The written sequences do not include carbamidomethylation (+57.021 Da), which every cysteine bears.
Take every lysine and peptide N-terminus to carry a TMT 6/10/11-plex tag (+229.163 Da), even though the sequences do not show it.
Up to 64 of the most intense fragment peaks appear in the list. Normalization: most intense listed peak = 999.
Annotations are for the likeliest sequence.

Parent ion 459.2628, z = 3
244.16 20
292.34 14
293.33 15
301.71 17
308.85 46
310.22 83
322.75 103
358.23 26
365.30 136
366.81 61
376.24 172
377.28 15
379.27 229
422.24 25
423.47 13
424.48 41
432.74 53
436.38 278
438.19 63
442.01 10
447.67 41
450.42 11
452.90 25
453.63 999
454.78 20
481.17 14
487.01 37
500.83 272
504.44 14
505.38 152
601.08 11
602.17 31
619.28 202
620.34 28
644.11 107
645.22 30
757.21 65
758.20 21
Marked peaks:
ion	m/z
y1	376.24
y3	619.28
y3^2+	310.22
y4^2+	366.81
b4	644.11
b4^2+	322.75
b5	757.21
b5^2+	379.27
b6^2+	436.38
b7^2+	500.83
y3-NH3	602.17
y2 or y7^2+	505.38
precursor-H2O^3+	453.63
y1 M+1	377.28
y3 M+1	620.34
b4 M+1	645.22
b5 M+1	758.20
Peptide: HGGYLNEK
Est. probability: 0.99
Modifications: only the fixed ones; Formula: C56[13C]8H100N14[15N]2O17; Calculated mass: 1374.7661 Da; Share of listed intensity explained: 81%; Backbone bonds with an ion: 4 of 7; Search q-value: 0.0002; Source protein: SPARC-like protein 1 (Sparcl1, P70663); Position in protein: 531-538; Neutral mass: 1374.767 Da; Order not fixed by the main ion series: H1-Y4

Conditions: Species: Mus musculus. Cleavage enzyme: trypsin. Fragmentation type: CID. The fragment scans are low resolution (about ±0.5 m/z).